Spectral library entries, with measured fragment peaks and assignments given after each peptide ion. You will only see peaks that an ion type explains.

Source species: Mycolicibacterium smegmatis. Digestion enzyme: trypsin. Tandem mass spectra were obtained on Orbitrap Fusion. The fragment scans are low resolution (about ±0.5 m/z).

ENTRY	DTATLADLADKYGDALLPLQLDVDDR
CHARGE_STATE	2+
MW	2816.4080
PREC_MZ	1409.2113
moz:136.16, intensity:17.5, ann:imm. Y;
moz:175.19, intensity:100.0, ann:y1+;
moz:199.13, intensity:29.3, ann:b2-H2O+;
moz:270.18, intensity:27.7, ann:b3-H2O+;
moz:272.14, intensity:23.9, ann:y2-H2O+;
moz:290.16, intensity:53.5, ann:y2+;
moz:371.24, intensity:39.3, ann:b4-H2O+;
moz:389.19, intensity:31.3, ann:b4+;
moz:405.19, intensity:22.6, ann:y3+;
moz:484.21, intensity:33.0, ann:b5-H2O+;
moz:502.27, intensity:30.9, ann:b5+;
moz:504.22, intensity:33.2, ann:y4+;
moz:555.32, intensity:22.7, ann:b6-H2O+;
moz:573.44, intensity:25.8, ann:b6+;
moz:619.27, intensity:24.0, ann:y5+;
moz:688.39, intensity:26.3, ann:b7+;
moz:783.35, intensity:19.7, ann:b8-H2O+;
moz:872.44, intensity:24.1, ann:b9+;
moz:1070.59, intensity:74.1, ann:y9+;
moz:1071.57, intensity:37.8, ann:y9+ iso1;
moz:1183.56, intensity:31.8, ann:y10+
Confidence: 99%

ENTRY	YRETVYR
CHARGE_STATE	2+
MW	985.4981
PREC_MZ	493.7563
moz:157.15, intensity:5.7, ann:y1-H2O+;
moz:158.11, intensity:27.6, ann:y1-NH3+;
moz:175.12, intensity:100.0, ann:y1+;
moz:303.15, intensity:38.2, ann:b2-NH3+;
moz:320.19, intensity:11.0, ann:b2+;
moz:321.19, intensity:28.6, ann:y2-NH3+;
moz:338.21, intensity:12.4, ann:y2+;
moz:412.32, intensity:11.6, ann:y6++;
moz:421.26, intensity:7.7, ann:a3+;
moz:437.32, intensity:9.8, ann:y3+;
moz:538.27, intensity:30.4, ann:y4+;
moz:539.27, intensity:6.1, ann:y4+ iso1;
moz:550.35, intensity:16.7, ann:b4+;
moz:551.30, intensity:5.4, ann:b4+ iso1;
moz:621.32, intensity:25.2, ann:a5+;
moz:649.37, intensity:50.1, ann:b5+;
moz:667.37, intensity:68.4, ann:y5+;
moz:668.33, intensity:16.6, ann:y5+ iso1;
moz:784.43, intensity:33.2, ann:a6+;
moz:806.49, intensity:22.7, ann:y6-NH3+;
moz:807.53, intensity:7.2, ann:y6-NH3+ iso1;
moz:812.50, intensity:32.1, ann:b6+;
moz:813.48, intensity:8.7, ann:b6+ iso1
Confidence: 99%

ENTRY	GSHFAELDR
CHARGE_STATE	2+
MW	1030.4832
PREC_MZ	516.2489
moz:157.09, intensity:1.9, ann:y1-H2O+;
moz:175.15, intensity:41.6, ann:y1+;
moz:264.05, intensity:18.1, ann:b3-H2O+;
moz:273.11, intensity:6.3, ann:y2-NH3+;
moz:282.07, intensity:36.7, ann:b3+;
moz:386.31, intensity:4.6, ann:y3-NH3+;
moz:401.22, intensity:9.1, ann:a4+;
moz:403.28, intensity:18.6, ann:y3+;
moz:429.16, intensity:9.7, ann:b4+;
moz:444.33, intensity:35.4, ann:y7++;
moz:487.72, intensity:4.3, ann:y8++;
moz:532.35, intensity:16.2, ann:y4+;
moz:586.32, intensity:2.4, ann:y5-NH3+;
moz:603.35, intensity:76.4, ann:y5+;
moz:604.29, intensity:13.1, ann:y5+ iso1;
moz:629.34, intensity:2.5, ann:b6+;
moz:732.35, intensity:1.9, ann:y6-H2O+;
moz:733.34, intensity:3.6, ann:y6-NH3+;
moz:750.39, intensity:100.0, ann:y6+;
moz:751.42, intensity:20.3, ann:y6+ iso1;
moz:887.42, intensity:2.2, ann:y7+
Confidence: 99%